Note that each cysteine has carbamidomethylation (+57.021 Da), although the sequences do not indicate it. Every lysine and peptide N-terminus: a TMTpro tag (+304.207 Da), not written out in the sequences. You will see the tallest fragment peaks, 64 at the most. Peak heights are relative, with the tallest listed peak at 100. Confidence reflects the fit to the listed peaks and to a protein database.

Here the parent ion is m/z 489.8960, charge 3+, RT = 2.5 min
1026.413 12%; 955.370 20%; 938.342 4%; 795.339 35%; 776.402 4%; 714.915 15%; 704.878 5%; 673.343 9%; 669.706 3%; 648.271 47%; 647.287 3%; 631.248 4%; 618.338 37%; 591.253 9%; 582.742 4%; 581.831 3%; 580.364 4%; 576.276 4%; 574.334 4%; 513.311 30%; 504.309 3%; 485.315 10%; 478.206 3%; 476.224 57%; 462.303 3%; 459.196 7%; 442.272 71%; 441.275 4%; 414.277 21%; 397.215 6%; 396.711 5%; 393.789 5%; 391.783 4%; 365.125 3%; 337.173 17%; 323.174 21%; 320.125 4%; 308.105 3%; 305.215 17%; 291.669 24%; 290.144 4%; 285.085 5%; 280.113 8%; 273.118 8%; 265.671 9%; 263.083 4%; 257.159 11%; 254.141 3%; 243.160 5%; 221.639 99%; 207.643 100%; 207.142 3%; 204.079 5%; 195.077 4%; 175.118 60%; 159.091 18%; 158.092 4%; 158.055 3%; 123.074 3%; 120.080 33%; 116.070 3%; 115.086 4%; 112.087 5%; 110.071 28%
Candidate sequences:
1. HACFGDWDR (high, 99%)
Modifications: only the fixed ones | Theoretical neutral mass: 1466.6686 Da | Precursor mass error: -1.6 ppm | Explained intensity: 68% | Backbone bonds with an ion: 8 of 8 | From protein: Laminin subunit beta-2 (LAMB2, P55268) | Residues: 1191-1199 | Neutral mass: 1466.666 Da | Termini: one end was not made by the enzyme | Stretches of unproven order: none
Marked peaks: 175.118 = y1, 290.144 = y2, 476.224 = y3, 591.253 = y4, 648.271 = y5, 795.339 = y6, 955.370 = y7, 1026.413 = y8, 442.272 = b1, 221.639 = b1 2+, 513.311 = b2, 257.159 = b2 2+, 673.343 = b3, 337.173 = b3 2+, 647.287 = b8 2+, 158.092 = y1-NH3, 273.118 = y2-NH3, 459.196 = y3-NH3, 631.248 = y5-NH3, 938.342 = y7-NH3, 414.277 = a1, 485.315 = a2, 280.113 = int. CF-CO, 308.105 = int. CF, 320.125 = int. FGD, 365.125 = int. CFG, 110.071 = imm. H, 112.087 = imm. R-NH3, 120.080 = imm. F, 159.091 = imm. W, 305.215 = cleaved tag

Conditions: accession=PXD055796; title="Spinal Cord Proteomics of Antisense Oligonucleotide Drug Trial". Source species: Homo sapiens. Experimental condition: run type: fraction series; material: spinal cord tissue; extract: high-pH reversed-phase peptide fraction; fraction: 62. Proteolysis was carried out with trypsin. Mass spectrometer Orbitrap Astral, fragmentation HCD.